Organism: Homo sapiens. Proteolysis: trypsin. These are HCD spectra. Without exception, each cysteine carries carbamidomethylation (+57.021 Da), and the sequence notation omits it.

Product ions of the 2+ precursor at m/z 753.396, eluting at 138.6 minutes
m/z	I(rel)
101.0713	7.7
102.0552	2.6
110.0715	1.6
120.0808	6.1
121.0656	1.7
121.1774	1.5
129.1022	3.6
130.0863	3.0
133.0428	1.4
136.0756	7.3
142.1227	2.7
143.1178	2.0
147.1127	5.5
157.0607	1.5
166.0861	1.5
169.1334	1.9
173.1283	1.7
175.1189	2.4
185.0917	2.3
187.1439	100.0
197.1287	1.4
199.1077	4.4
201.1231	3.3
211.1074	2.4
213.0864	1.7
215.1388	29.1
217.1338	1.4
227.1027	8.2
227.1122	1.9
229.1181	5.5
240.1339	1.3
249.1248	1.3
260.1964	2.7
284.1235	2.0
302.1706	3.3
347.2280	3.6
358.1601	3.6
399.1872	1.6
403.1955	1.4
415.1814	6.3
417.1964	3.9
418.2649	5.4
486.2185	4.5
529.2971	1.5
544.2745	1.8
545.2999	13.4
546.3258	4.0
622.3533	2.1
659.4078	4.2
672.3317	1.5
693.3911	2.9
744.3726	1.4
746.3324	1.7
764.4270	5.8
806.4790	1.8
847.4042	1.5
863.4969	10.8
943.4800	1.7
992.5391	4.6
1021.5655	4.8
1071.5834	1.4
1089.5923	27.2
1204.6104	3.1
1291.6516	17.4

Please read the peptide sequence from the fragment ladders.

Precursor neutral mass is 1504.777 Da (m/z 753.396, charge state 2+).

y fragments, read from the C-terminus, starting with one water and one proton (19.018):
y1 147.1127: +128.0949 = K
y2 260.1964: +113.0837 = L/I
y3 347.2280: +87.0316 = S
y4 418.2649: +71.0369 = A
y5 546.3258: +128.0609 = Q
y6 659.4078: +113.0820 = L/I
y7 806.4790: +147.0712 = F
y8 863.4969: +57.0179 = G
y9 992.5391: +129.0422 = E
y10 1089.5923: +97.0532 = P
y11 1204.6104: +115.0181 = D
y12 1291.6516: +87.0412 = S
From the last y ion to the whole peptide (MH+): 214.13 = a mass that would fit L/I + T

b series, read from the N-terminus, beginning at a proton (1.007):
b2 215.1388: +214.1315 = a mass that would fit L/I + T
b3 302.1706: +87.0318 = S
b4 417.1964: +115.0258 = D

So far the sequence reads [214.1315 Da]SDPEGFLQASLK, with masses in place of the unread parts. Read L as L or I.

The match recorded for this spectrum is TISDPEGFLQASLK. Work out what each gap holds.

TI weighs 214.132, for the gap of 214.1315.
The whole peptide comes to 1504.777 Da, against 1504.777 measured.

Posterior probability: 99%
Fragment assignments: y1+ = 147.1127; y2+ = 260.1964; y3+ = 347.2280; y4+ = 418.2649; y5+ = 546.3258; y6+ = 659.4078; y7+ = 806.4790; y8+ = 863.4969; y9+ = 992.5391; y10+ = 1089.5923; y10++ = 545.2999; y11+ = 1204.6104; y12+ = 1291.6516; b2+ = 215.1388; b3+ = 302.1706; b4+ = 417.1964; y1-H2O+ = 129.1022; y1-NH3+ = 130.0863; y5-NH3+ = 529.2971; y10-H2O+ = 1071.5834; b2-H2O+ = 197.1287; b4-H2O+ = 399.1872; a2+ = 187.1439; IS-CO internal = 173.1283; DP-CO internal = 185.0917; PE-CO internal = 199.1077; IS internal = 201.1231; DP internal = 213.0864; PE internal = 227.1027; PEG internal = 284.1235; PEGFL internal = 544.2745; PEGFLQ internal = 672.3317; imm(Q) = 101.0713; imm(E) = 102.0552; imm(F) = 120.0808